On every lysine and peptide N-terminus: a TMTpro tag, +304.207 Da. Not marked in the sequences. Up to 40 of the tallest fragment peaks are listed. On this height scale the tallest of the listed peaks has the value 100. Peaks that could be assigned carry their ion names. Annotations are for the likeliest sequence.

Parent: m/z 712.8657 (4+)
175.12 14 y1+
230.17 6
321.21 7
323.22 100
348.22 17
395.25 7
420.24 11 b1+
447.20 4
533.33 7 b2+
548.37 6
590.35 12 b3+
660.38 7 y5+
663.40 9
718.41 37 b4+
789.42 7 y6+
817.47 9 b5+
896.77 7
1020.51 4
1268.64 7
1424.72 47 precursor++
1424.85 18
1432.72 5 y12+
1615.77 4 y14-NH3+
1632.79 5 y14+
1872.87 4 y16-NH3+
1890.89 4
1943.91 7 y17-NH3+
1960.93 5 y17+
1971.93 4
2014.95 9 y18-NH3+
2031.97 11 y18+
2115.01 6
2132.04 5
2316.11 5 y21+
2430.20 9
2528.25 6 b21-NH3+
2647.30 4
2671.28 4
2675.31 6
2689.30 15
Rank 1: DLGQVAAQEAEREGATEETVRER (very high)
Elemental formula: C110[13C]7H195N35[15N]2O45 | Intensity explained: 46% | Bonds covered: 11 of 22 | Protein: Methylthioribose-1-phosphate isomerase (Mri1, Q9CQT1) | Position in protein: 102-124 | Organism: Mus musculus | Measured neutral mass: 2847.434 Da

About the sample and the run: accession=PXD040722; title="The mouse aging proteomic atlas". Organism: Mus musculus. Proteolytic enzyme: trypsin. Recorded on Orbitrap Fusion Lumos.